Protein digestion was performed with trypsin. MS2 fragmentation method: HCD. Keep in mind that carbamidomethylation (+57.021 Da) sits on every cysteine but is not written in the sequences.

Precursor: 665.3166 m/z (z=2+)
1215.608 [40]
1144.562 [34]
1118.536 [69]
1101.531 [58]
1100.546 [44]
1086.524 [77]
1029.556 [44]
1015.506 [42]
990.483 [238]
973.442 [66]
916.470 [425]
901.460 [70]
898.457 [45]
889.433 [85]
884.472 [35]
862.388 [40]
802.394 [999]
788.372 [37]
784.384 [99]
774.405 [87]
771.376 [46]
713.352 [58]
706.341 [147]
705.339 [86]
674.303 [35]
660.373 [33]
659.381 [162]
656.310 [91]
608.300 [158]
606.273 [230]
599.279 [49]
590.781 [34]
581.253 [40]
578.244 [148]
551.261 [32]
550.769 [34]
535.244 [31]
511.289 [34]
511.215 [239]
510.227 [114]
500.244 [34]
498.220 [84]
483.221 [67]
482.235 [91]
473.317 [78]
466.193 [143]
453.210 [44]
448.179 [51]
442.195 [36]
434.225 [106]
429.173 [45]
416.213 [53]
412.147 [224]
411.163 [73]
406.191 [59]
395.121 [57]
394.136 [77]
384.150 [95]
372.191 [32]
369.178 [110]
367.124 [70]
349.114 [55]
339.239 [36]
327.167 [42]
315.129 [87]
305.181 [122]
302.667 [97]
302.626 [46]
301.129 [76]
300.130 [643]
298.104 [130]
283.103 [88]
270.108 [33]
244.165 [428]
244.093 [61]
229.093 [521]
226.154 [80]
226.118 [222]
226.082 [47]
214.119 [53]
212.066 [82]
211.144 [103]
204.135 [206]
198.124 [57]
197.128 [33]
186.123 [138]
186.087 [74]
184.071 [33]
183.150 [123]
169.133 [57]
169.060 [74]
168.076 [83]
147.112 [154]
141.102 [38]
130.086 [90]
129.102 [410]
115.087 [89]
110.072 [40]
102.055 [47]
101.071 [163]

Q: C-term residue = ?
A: K, lysine.

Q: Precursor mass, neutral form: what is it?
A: It is 1328.619 Da, since (m/z − 1.00728) × 2 gives that value.

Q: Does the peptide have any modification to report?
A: No, nothing to report.

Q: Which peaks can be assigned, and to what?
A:
101.071	a1
102.055	Imm-E
129.102	y1-H2O
130.086	y1-NH3
147.112	y1
168.076	b2-H2O
169.060	b2-NH3
186.087	b2
186.123	y2-H2O
204.135	y2
298.104	b3-NH3
305.181	y3
315.129	b3
369.178	internal-PVGD
411.163	b4-H2O
412.147	b4-NH3
416.213	y4-H2O
429.173	b4
434.225	y4
498.220	internal-PVGDE
510.227	b5-H2O
511.215	b5-NH3
606.273	y6
656.310	precursor-H2O 2+
705.339	y7
784.384	y8-H2O
802.394	y8
901.460	y9
1015.506	y10

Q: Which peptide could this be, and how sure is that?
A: QGENVPVGDETGK (99%)

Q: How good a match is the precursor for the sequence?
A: Taking 665.3177 as the calculated m/z, the error equals -1.6 ppm.

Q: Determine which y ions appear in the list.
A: y1, y2, y3, y4, y6, y7, y8, y9 and y10.

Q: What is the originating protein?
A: Expressed protein (EmuJ_000235800, A0A087W1M0), residues 113 to 125.

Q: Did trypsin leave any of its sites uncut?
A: No.